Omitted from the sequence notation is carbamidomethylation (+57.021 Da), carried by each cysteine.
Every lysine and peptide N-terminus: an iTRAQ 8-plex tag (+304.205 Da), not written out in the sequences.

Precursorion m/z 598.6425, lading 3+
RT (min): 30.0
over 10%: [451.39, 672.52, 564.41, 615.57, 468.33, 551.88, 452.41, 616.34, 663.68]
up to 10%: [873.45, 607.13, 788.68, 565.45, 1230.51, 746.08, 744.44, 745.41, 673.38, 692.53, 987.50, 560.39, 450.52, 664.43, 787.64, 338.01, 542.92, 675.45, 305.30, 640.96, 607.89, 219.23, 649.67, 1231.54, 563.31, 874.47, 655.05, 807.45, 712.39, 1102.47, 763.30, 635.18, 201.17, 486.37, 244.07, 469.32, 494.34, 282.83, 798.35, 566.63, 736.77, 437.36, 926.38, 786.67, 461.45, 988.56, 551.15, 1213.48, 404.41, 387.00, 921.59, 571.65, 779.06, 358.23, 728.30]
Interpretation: YM[Oxidation]EENDQLK
Match confidence: near certain
Formula: C63[13C]14H124N18[15N]2O26S
Calculated mass: 1792.9127 Da
Precursor mass error: -3.9 ppm
Intensity explained: 74%
Bonds covered: 7 of 8
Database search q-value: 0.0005
Measured neutral mass: 1792.906 Da
Peak annotations:
282.83 → y2^2
451.39 → y1
452.41 → y1 13C
468.33 → b1
469.32 → b1 13C
494.34 → b5^2
542.92 → b6-H2O^2
551.88 → b6^2
564.41 → y2
565.45 → y2 13C
607.13 → b7-H2O^2
615.57 → b7^2 or b2
663.68 → y8^2 or b8-H2O^2
672.52 → b8^2
675.45 → y3-NH3
692.53 → y3
744.44 → b3
807.45 → y4
873.45 → b4
874.47 → b4 13C
921.59 → y5
987.50 → b5
988.56 → b5 13C
1102.47 → b6
1230.51 → b7
1231.54 → b7 13C

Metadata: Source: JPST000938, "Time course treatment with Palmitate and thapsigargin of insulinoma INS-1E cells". The specimen is from Rattus rattus. Digestion protease: trypsin. Data were collected with CID fragmentation on LTQ Orbitrap Velos. Low-resolution MS/MS; allow 0.5 m/z on fragment masses.